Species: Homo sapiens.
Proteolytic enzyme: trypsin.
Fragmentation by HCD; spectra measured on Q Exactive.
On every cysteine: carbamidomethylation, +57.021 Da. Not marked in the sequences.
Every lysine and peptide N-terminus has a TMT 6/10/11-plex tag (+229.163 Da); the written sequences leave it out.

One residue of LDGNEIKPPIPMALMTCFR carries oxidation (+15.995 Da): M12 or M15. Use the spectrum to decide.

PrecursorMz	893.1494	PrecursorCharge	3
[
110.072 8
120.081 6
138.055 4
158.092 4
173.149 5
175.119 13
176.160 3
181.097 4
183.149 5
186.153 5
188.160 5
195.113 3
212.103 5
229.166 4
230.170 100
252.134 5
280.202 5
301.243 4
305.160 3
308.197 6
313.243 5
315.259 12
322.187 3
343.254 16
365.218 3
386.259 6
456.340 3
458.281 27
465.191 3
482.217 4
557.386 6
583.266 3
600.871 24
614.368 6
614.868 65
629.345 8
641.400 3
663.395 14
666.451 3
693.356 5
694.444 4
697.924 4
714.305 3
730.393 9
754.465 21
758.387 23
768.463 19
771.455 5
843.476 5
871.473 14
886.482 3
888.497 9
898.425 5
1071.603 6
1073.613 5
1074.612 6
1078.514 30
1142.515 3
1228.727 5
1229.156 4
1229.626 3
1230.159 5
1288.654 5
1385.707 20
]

The ion evidence from y5 at 714.305 and y7 at 898.425 matches a modified M12 and not a modification on M15. The modification resides on M12; written in full, LDGNEIKPPIPM(+15.99)ALMTCFR.

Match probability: 99%
Peak annotations: tag ion at 230.170, b7^2 at 614.868, y9-CH4SO at 1078.514, b2 at 458.281, b5 at 758.387, y12-CH4SO at 1385.707, b10^2 at 768.463, b1 at 343.254, b8^2 at 663.395, b6 at 871.473, y1 at 175.119, a1 at 315.259, a5 at 730.393, b4 at 629.345, F immonium at 120.081, int PPI at 308.197, a6 at 843.476, b7 at 1228.727, y7 at 898.425, y11-CH4SO at 1288.654, y3 at 482.217, y1-NH3 at 158.092, y2-NH3 at 305.160, y2 at 322.187, y4 at 583.266, int PP at 195.113, y3-NH3 at 465.191, y5 at 714.305, y9 at 1142.515